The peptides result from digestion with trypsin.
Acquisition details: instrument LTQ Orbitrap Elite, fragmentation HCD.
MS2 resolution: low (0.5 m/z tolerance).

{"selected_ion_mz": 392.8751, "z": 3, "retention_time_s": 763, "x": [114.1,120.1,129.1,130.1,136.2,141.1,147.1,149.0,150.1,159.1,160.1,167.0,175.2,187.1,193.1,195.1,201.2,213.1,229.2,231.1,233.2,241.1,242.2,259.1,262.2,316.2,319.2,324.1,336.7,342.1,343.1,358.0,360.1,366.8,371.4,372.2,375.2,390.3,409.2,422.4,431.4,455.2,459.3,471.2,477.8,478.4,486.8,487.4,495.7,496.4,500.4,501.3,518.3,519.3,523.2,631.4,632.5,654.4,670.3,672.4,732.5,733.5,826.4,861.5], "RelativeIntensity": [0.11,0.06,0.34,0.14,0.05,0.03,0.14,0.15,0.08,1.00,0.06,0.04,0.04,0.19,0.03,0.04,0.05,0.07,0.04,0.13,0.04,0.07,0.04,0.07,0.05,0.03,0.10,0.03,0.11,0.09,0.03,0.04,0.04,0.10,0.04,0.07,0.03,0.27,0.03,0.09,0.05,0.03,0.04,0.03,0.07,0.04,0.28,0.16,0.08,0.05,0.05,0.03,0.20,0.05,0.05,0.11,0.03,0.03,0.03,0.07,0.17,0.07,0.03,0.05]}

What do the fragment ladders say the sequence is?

Precursor (3+) at m/z 392.8751: neutral mass 1175.603 Da.

y ions read from the C-terminal end; the starting point is water plus a proton (19.018):
y1 147.1: +128.1 = K/Q
y2 262.2: +115.1 = D
y3 319.2: +57.0 = G
y4 390.3: +71.1 = A
y5 518.3: +128.0 = K/Q
y6 631.4: +113.1 = L/I
y7 732.5: +101.1 = T
y8 861.5: +129.0 = E
End of the y ladder to MH+: 315.1 = a gap that may be E + W (this step gives no order)

Combined: <gap 315.1>ETL(K/Q)AGD(K/Q). These steps give only the mass of each gap. I and L are not distinguished.

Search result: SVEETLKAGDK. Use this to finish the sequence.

The gap of 315.1 is SVE, calculated 315.143.
Its calculated mass is 1175.603 Da, and the precursor gives 1175.603.

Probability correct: 0.99
Peak identities: 129.1 -> y1-H2O+; 147.1 -> y1+; 159.1 -> a2+; 187.1 -> b2+; 262.2 -> y2+; 319.2 -> y3+; 366.8 -> y7++; 372.2 -> y4-H2O+; 390.3 -> y4+; 422.4 -> y8-H2O++; 431.4 -> y8++; 486.8 -> y9-H2O++; 500.4 -> y5-H2O+; 518.3 -> y5+; 519.3 -> y5+ M+1; 631.4 -> y6+; 632.5 -> y6+ M+1; 732.5 -> y7+; 733.5 -> y7+ M+1; 861.5 -> y8+